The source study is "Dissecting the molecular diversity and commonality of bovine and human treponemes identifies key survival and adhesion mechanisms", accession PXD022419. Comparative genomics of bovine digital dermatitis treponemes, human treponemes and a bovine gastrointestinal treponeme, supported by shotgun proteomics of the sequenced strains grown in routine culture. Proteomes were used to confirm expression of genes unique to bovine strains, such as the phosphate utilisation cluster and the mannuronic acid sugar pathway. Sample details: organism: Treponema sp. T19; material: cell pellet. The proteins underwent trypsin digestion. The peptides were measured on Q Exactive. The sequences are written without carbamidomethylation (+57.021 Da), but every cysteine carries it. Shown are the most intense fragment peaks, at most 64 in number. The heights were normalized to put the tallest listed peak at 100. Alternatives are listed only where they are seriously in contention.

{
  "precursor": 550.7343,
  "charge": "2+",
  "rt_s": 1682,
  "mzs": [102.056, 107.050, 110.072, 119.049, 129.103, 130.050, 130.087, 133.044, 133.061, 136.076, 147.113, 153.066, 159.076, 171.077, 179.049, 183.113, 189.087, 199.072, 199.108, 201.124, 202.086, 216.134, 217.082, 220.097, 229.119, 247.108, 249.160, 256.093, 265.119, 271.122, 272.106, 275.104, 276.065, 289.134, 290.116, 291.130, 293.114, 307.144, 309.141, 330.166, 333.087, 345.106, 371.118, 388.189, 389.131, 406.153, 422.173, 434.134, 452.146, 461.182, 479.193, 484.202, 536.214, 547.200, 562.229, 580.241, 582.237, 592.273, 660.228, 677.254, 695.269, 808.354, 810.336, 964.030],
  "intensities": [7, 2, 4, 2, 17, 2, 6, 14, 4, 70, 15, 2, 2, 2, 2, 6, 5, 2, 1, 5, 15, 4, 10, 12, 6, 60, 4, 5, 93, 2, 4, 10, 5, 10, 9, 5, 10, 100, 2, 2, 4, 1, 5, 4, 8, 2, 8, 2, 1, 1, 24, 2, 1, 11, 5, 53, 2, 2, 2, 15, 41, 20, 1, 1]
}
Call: EYLDTGDCK - firm, 99%
Formula: C45H69N11O19S
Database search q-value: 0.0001
Identified fragments:
y1 147.11
y2 307.14
y3 422.17
y4 479.19
y5 580.24
y6 695.27
y7 808.35
b2 293.11
y1-H2O 129.10
y1-NH3 130.09
y2-H2O 289.13
y2-NH3 290.12
y4-H2O 461.18
y5-H2O 562.23
y6-H2O 677.25
b2-H2O 275.10
b3-H2O 388.19
a1 102.06
a2 265.12
int(TG) 159.08
int(DT-CO) 189.09
int(DT-H2O) 199.07
int(LD-CO) 201.12
int(DT) 217.08
int(LD) 229.12
int(DC) 276.07
int(LDT) 330.17
int(GDC) 333.09
int(DTGD) 389.13
int(TGDC) 434.13
immonium C(cam) 133.04
immonium Y 136.08